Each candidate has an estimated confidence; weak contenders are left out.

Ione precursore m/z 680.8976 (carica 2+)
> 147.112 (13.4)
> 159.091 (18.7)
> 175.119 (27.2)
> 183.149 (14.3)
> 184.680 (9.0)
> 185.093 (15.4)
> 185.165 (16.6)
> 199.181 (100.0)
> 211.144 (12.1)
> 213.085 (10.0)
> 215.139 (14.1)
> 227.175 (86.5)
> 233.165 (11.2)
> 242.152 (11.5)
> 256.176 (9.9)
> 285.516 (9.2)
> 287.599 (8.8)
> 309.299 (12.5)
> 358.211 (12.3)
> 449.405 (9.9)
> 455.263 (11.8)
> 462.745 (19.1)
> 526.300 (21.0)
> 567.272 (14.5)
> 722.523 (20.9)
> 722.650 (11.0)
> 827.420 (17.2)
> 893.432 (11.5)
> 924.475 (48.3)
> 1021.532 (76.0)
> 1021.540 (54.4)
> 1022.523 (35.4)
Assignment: IIIPPFLAYGEK (prob. 0.95)
PTMs: none | Elemental formula: C68H105N13O16 | Theoretical neutral mass: 1359.7802 Da | Backbone bonds with an ion: 6 of 11 | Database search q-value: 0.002 | Residues the ladder does not order: F6-L7, A8-E11
What each peak is: 147.112 is y_1, 183.149 is IP-CO internal, 199.181 is a_2, 211.144 is IP internal, 227.175 is b_2, 358.211 is PFL internal, 455.263 is IPPF internal, 462.745 is y_8++, 526.300 is PPFLA internal, 567.272 is y_5, 827.420 is y_7, 924.475 is y_8, 1021.532 is y_9

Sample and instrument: The sample was sourced from Homo sapiens. The study tests a T2A self-cleaving peptide and a non-cleavable mutant as matched controls for TurboID proximity labeling, so that the protein of interest is present in both experimental and control setups. It is applied to find interactors of the glucocorticoid receptor and the SARS-CoV-2 nucleocapsid and NSP7 proteins in doxycycline-inducible human cells. Conditions of this sample: material: cells; extract: streptavidin pull-down of biotinylated proteins. Peptides were produced with trypsin as the protease. Instrument used: Q Exactive HF. Peaks come from MaxQuant's processed lists, in which most multiply charged fragments are given as 1+.